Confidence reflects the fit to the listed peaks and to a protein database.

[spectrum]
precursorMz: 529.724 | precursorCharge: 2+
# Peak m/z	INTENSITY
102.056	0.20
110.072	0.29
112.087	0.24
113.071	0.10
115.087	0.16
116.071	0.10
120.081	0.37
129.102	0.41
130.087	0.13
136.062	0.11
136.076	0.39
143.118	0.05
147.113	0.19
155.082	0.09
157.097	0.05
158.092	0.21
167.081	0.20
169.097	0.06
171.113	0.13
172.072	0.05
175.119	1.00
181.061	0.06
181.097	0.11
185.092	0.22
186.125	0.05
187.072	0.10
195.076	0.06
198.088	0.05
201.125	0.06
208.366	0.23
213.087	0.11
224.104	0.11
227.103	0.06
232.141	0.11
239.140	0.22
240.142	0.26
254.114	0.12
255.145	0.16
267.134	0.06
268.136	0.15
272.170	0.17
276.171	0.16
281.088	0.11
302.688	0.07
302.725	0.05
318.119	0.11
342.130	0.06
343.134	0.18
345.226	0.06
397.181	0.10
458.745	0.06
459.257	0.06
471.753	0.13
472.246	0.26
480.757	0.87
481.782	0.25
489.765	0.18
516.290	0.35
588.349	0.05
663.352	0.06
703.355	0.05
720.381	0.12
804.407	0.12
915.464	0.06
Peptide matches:
  GNS[+79.9663]GFGNLGR - very strong, 99%
Share of listed intensity explained: 25%
Bonds covered: 7 of 9
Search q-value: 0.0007
From protein: Probable exocyst complex component sec8 (sec8, Q9HE88)
Protein positions: 14-23
Protein's organism: Neurospora crassa
Stretches of unproven order: G1-N2, G6-N7
Annotated peaks:
112.087 immonium R-NH3
120.081 immonium F
158.092 y1-NH3
172.072 b2
175.119 y1
232.141 y2
345.226 y3
516.290 y5
663.352 y6
703.355 y7-NH3
720.381 y7

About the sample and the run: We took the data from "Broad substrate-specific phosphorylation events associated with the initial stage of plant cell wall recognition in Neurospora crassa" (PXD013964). Taxonomy: Neurospora crassa. Sample conditions: strain: FGSC 2489; genotype: wild type; medium: Vogel's salts, pre-grown on 2% sucrose; treatment: glucomannodextrins; dose: 2 mM; time: 2 minute; extract: IMAC phosphopeptide enrichment. The peptides come from proteins digested with trypsin. Instrument = Q Exactive.